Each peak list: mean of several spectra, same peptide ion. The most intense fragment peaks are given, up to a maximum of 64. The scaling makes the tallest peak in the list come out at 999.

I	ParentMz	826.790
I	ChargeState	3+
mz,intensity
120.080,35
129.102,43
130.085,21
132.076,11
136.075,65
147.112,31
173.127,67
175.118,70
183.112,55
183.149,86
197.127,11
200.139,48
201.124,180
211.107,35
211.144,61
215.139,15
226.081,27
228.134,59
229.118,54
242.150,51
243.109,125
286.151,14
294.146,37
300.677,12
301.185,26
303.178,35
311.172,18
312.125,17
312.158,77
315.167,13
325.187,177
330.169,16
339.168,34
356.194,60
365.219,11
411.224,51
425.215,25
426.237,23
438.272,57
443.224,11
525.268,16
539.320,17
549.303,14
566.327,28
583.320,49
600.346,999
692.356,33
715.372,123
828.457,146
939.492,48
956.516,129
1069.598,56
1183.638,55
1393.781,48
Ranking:
#1 EVTVNQSLLTPLNLQIDPSIQR: confident
Monoisotopic mass: 2477.3490 Da
Share of listed intensity explained: 84%
Organism: Homo sapiens
Order taken from the database: E1-V2, V4-T10, P11-L12, P18-I20
Fragment ions: 175.118: y1; 183.149: int. PL-CO; 197.127: int. LT-H2O; 200.139: int. LN-CO; 201.124: a2; 211.107: b2-H2O; 211.144: int. PL; 215.139: int. LT; 228.134: int. LN; 229.118: b2; 242.150: int. LQ; 243.109: int. NQ; 286.151: y2-NH3; 300.677: y5 2+; 303.178: y2; 312.158: b3-H2O; 315.167: int. TVN; 325.187: int. PLN; 330.169: b3; 356.194: int. NLQ; 411.224: b4-H2O; 426.237: int. TPLN; 438.272: int. PLNL; 443.224: int. TVNQ; 525.268: b5-H2O; 566.327: int. PLNLQ; 583.320: y5-NH3; 600.346: y5; 715.372: y6; 828.457: y7; 939.492: y8-NH3; 956.516: y8; 1069.598: y9; 1183.638: y10; 1393.781: y12

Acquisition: The sample derives from Homo sapiens. Precursors were fragmented using HCD.